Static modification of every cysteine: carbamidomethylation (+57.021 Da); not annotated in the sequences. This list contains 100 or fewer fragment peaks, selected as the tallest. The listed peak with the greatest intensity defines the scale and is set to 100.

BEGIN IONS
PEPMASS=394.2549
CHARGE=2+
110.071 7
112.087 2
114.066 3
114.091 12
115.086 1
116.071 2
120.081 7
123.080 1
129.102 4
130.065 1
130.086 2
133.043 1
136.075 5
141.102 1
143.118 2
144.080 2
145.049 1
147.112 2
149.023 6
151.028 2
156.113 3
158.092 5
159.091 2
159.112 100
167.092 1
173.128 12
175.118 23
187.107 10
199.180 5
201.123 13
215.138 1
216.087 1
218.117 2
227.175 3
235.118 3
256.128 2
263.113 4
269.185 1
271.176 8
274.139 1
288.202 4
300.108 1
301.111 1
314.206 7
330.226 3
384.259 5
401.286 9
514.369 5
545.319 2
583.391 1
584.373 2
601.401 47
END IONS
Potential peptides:
1. SVSLLLR, 98%
Matched intensity: 74%
Backbone bonds with an ion: 5 of 6
Protein: Albumin (Alb, P02770)
Residues whose order the peaks leave open: S1-V2
Peak annotations:
immonium R-NH3	112.087
y1-NH3	158.092
a2	159.112
internal SL-CO	173.128
y1	175.118
b2	187.107
internal LL-CO	199.180
internal SL	201.123
internal LL	227.175
b3-H2O	256.128
y2-NH3	271.176
b3	274.139
y2	288.202
internal SLL	314.206
y3-NH3	384.259
y3	401.286
y4	514.369
y5-H2O	583.391
y5-NH3	584.373
y5	601.401

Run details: The sample is from Rattus norvegicus. Recorded for this sample: method: nanoLC-MS/MS, data-dependent acquisition, label-free. Digest: trypsin.